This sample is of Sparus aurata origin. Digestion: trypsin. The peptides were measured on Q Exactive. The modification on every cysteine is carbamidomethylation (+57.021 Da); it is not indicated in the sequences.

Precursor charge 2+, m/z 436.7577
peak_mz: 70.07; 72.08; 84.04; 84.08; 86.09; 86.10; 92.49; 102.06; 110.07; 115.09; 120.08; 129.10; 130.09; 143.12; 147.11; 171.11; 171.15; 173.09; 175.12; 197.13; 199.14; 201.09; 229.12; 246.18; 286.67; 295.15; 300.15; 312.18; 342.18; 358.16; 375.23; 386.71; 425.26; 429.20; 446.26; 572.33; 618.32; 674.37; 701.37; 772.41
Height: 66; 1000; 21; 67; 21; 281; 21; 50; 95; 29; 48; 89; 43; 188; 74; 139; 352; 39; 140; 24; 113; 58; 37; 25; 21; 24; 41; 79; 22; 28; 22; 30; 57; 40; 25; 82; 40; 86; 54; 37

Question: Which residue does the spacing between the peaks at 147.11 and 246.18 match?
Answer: Subtraction gives 99.07, which matches the residue mass of valine (V) (99.07).

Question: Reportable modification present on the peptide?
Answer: Negative.

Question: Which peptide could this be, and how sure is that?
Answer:
1. VVVEEAVK (prob. 0.95)

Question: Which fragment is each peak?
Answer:
72.08,imm V
84.04,imm E-H2O
84.08,imm K-NH3
102.06,imm E
129.10,y1-H2O
130.09,y1-NH3
147.11,y1
171.15,a2
173.09,int. EA-CO
199.14,b2
201.09,int. EA
229.12,int. VE
246.18,y2
358.16,int. VEE
429.20,int. VEEA
446.26,y4
674.37,y6
Further peaks fit a co-eluting peptide: VAEFIHR, 2+, precursor 436.24. Ions: b2 171.11, y1 175.12, b3 300.15, y2 312.18, y3 425.26, y4 572.33, y5 701.37, y6 772.41